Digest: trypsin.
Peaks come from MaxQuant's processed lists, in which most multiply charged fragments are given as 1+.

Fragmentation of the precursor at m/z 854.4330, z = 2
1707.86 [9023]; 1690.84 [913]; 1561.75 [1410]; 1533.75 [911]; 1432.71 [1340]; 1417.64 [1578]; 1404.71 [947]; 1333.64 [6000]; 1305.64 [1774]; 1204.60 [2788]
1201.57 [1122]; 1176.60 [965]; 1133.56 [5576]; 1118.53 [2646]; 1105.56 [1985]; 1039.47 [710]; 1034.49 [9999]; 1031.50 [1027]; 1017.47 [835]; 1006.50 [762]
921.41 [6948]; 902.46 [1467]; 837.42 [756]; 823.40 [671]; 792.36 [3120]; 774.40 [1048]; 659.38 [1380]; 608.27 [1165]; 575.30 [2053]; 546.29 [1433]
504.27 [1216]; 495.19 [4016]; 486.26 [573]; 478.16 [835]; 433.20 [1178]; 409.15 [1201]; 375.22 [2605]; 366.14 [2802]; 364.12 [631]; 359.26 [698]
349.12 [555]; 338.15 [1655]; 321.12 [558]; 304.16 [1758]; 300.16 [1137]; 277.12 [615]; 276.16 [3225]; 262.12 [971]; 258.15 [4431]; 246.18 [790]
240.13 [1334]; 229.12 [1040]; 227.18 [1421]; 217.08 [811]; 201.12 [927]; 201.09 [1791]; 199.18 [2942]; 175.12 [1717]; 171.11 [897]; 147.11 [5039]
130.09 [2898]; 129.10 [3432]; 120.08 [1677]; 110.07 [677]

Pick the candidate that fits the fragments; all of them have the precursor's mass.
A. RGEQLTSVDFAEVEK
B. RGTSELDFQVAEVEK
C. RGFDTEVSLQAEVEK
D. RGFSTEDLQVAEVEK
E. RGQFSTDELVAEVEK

Final answer: E, RGQFSTDELVAEVEK.

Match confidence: confident
Labelled peaks: 120.08 imm. F, 129.10 y1-H2O, 130.09 y1-NH3, 147.11 y1, 171.11 internal-VA, 201.09 internal-AE, 201.12 internal-EV-CO, 217.08 internal-TD, 229.12 internal-EV, 258.15 y2-H2O, 276.16 y2, 300.16 internal-VAE, 375.22 y3, 486.26 y4-H2O, 504.27 y4, 575.30 y5, 792.36 b7, 921.41 b8, 1006.50 a9, 1017.47 b9-NH3, 1034.49 b9, 1105.56 a10, 1133.56 b10, 1176.60 a11, 1204.60 b11, 1305.64 a12, 1333.64 b12, 1404.71 a13, 1432.71 b13, 1533.75 y14-H2O, 1561.75 b14, 1707.86 prec